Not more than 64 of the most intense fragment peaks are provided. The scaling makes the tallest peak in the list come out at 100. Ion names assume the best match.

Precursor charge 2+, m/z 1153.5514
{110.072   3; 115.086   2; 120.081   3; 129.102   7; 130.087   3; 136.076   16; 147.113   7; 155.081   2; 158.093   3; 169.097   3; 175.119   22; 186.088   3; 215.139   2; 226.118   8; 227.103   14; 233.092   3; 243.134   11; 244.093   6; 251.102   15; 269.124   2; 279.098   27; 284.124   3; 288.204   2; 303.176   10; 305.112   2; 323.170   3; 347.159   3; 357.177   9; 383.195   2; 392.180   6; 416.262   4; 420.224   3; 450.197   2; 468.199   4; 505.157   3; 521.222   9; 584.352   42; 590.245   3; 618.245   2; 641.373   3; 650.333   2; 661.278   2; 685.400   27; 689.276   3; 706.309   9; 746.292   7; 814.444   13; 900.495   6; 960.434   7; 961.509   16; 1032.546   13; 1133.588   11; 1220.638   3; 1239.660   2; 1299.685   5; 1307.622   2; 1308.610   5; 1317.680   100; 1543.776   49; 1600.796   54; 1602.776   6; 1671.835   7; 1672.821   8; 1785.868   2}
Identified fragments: immonium F at 120.081 | immonium Y at 136.076 | int(GP) at 155.081 | y1-NH3+ at 158.093 | int(PA) at 169.097 | y1+ at 175.119 | int(NA) at 186.088 | int(LE-CO) at 215.139 | int(AGP) at 226.118 | int(PE) at 227.103 | int(LE) at 243.134 | int(EN) at 244.093 | a2+ at 251.102 | b2+ at 279.098 | int(GPE) at 284.124 | y2+ at 303.176 | int(LEN) at 357.177 | b3+ at 392.180 | y3+ at 416.262 | b4+ at 521.222 | y5+ at 584.352 | b5-NH3+ at 618.245 | y12-H2O++ at 650.333 | y6+ at 685.400 | b6-NH3+ at 689.276 | b6+ at 706.309 | b7-NH3+ at 746.292 | y7+ at 814.444 | y8+ at 961.509 | y9+ at 1032.546 | y10+ at 1133.588 | y11+ at 1220.638 | y12+ at 1317.680 | y14+ at 1543.776 | y15+ at 1600.796 | y16+ at 1671.835 | y17+ at 1785.868
Putative IDs: {"N(+0.98)YLENAGPEPSTAFETPALQR": "95%"}
Modified residues: deamidation on N1
Chemical formula: C101H152N26O36
Calculated mass: 2305.0863 Da
Error: +0.9 ppm
Share of listed intensity explained: 84%
Measured neutral mass: 2305.088 Da

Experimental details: The study covers Spodoptera frugiperda and Trichoplusia ni. Sample details: strain: Sf21; material: cells; extract: tryptic peptides, high pH reversed-phase prefractionated; method: MaxQuant Andromeda peak list, HCD FTMS. The sample was digested using trypsin. Fragments with a clear isotope pattern were recalculated as singly charged ions.